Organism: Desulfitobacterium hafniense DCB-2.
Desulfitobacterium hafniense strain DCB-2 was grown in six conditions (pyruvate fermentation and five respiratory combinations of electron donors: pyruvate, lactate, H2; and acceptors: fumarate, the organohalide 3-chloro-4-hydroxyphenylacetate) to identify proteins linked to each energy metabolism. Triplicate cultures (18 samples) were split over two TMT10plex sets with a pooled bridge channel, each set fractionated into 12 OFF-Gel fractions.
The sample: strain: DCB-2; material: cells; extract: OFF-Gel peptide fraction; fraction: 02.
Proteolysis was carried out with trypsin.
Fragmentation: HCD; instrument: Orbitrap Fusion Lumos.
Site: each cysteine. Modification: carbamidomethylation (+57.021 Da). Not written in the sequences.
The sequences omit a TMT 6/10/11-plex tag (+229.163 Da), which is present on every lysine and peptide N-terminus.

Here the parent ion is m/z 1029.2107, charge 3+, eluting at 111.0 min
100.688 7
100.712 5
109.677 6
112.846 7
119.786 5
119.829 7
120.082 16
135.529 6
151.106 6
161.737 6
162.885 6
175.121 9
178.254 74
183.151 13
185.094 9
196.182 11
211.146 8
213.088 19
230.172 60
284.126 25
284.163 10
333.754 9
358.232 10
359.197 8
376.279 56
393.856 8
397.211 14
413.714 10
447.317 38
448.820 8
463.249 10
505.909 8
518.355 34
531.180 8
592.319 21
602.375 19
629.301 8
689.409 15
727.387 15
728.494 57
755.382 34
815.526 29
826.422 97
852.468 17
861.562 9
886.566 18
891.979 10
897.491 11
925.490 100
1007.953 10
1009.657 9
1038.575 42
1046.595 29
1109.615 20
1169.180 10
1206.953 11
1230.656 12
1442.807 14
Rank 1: STSSYAVLASGENFPDALCASPLAAK
Certainty: 0.99
PTMs: only the fixed ones
Molecular formula: C130[13C]8H219N31[15N]2O44S
Calculated monoisotopic mass: 3084.5843 Da
Precursor error: +8.4 ppm
Bonds covered: 15 of 25
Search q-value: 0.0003
Taxon: Desulfitobacterium hafniense
Residues whose order the peaks leave open: S1-S4, S10-E12, N13-F14, P15-L18, P22-L23
Peak assignments: b7+ = 925.490 | b6+ = 826.422 | intact tag = 230.172 | y5+ = 728.494 | y1+ = 376.279 | b8+ = 1038.575 | y2+ = 447.317 | b5+ = 755.382 | y3+ = 518.355 | y8+ = 1046.595 | y6+ = 815.526 | PDA internal = 284.126 | b4+ = 592.319 | b9+ = 1109.615 | PD internal = 213.088 | y7+ = 886.566 | y14++ = 852.468 | immonium F = 120.082 | a5+ = 727.387 | PDAL internal = 397.211 | y12+ = 1442.807 | PL-CO internal = 183.151 | a7+ = 897.491 | SP internal = 185.094 | PL internal = 211.146